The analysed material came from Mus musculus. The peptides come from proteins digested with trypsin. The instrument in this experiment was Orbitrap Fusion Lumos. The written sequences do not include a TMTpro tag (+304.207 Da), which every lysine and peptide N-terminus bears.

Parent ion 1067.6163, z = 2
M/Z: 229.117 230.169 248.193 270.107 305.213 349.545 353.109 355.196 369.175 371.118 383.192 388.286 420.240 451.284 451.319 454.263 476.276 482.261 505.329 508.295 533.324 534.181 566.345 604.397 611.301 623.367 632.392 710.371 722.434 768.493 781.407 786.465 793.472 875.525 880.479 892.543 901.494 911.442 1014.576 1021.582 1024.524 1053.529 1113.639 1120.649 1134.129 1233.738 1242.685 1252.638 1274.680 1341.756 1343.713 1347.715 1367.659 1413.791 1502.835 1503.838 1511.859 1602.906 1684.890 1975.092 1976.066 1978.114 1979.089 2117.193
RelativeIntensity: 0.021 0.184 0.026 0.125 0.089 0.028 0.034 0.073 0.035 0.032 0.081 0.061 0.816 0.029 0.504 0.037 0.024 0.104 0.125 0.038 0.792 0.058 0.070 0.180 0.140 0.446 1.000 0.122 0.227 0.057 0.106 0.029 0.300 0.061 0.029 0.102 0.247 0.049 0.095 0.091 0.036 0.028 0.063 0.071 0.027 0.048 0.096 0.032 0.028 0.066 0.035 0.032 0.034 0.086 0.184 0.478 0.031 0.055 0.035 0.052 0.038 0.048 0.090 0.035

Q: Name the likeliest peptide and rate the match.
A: DIVPGDIVEVAVGDK [0.99]

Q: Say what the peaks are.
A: 451.319 is y1 | 566.345 is y2 | 623.367 is y3 | 722.434 is y4 | 793.472 is y5 | 892.543 is y6 | 1021.582 is y7 | 1120.649 is y8 | 1233.738 is y9 | 1502.835 is y12 | 420.240 is b1 | 533.324 is b2 | 632.392 is b3 | 786.465 is b5 | 901.494 is b6 | 1014.576 is b7 | 1113.639 is b8 | 1242.685 is b9 | 1341.756 is b10 | 1511.859 is b12 | 505.329 is a2 | 604.397 is a3 | 229.117 is int DI | 270.107 is int PGD | 369.175 is int VPGD | 383.192 is int PGDI | 482.261 is int PGDIV | 611.301 is int PGDIVE | 305.213 is intact tag

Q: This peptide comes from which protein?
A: Sarcoplasmic/endoplasmic reticulum calcium ATPase 1 (Atp2a1, Q8R429), residues 144 to 158 (shared; other genes: 1).

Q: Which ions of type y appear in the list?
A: y1, y2, y3, y4, y5, y6, y7, y8, y9 and y12.

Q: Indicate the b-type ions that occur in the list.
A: b1, b2, b3, b5, b6, b7, b8, b9, b10 and b12.

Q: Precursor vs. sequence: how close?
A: The calculated m/z comes out at 1067.6162, for an error of +0.1 ppm.